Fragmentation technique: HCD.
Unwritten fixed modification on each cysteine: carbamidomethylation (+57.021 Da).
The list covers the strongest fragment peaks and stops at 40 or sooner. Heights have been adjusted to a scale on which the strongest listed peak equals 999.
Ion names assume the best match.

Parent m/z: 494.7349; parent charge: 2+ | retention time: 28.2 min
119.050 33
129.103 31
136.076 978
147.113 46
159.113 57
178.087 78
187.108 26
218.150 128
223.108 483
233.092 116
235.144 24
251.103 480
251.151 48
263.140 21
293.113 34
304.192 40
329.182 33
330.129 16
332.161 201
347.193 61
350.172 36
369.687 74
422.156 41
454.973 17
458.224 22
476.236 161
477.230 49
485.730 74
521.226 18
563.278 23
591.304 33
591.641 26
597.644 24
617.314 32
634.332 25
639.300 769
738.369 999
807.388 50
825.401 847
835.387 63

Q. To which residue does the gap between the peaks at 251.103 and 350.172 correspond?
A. Measured gap 99.069 versus residue mass 99.068: a match to valine (V).

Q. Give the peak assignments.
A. y(6) = 738.369; imm. Y = 136.076; y(7) = 825.401; y(5) = 639.300; a(2) = 223.108; b(2) = 251.103; b(3)-H2O = 332.161; y(4) = 476.236; y(2) = 218.150; b(2)-H2O = 233.092; y(6) 2+ = 369.687; precursor-H2O 2+ = 485.730; y(3) = 347.193; internal SV-CO = 159.113; y(7)-H2O = 807.388; y(1) = 147.113; internal YEE = 422.156; b(3) = 350.172; internal YE = 293.113; y(3)-H2O = 329.182; y(1)-H2O = 129.103; internal SV = 187.108; internal VY-CO = 235.144; y(4)-H2O = 458.224; internal VY = 263.140; internal VYEE = 521.226; internal EEA = 330.129

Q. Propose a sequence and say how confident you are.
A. YSVYEEAK [near certain]

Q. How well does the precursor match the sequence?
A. A theoretical m/z of 494.7347 puts the error at +0.3 ppm.

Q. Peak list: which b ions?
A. b2 and b3.

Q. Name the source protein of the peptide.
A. Protocadherin alpha-12 (PCDHA12, Q9UN75), residues 33 to 40.

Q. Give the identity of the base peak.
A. m/z 738.369, ion y(6), the last 6 residues (VYEEAK), charge 1+.